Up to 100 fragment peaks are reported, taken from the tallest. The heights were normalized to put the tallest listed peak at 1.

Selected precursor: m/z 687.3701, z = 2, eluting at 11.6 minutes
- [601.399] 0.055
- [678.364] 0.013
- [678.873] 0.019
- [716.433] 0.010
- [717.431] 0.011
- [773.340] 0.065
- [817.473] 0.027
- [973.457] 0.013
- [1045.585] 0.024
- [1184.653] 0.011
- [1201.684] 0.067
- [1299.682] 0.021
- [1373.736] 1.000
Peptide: (+57.02)-DRDLTDISLLR
Reliability: favoured
Other candidates: D(+57.02)RDLTDISLLR - outside chance
The peaks do not settle the modification site.
Matched peaks (best match):
| m/z | ion |
|---|---|
| 1373.736 | p |
| 1201.684 | y10 |
| 773.340 | b6 |
| 601.399 | y5 |
| 817.473 | y7 |
| 1045.585 | y9 |
| 973.457 | b8 |
| 678.364 | p-18(2+) |
| 1184.653 | y10-17 |
| 716.433 | y6 |

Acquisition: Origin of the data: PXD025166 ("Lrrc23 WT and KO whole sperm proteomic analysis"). The sample under study is from Mus musculus. Recorded for this sample: material: sperm; genotype: wild type; extract: urea lysate, trypsin digest. Protease: trypsin. Instrument used: timsTOF Pro.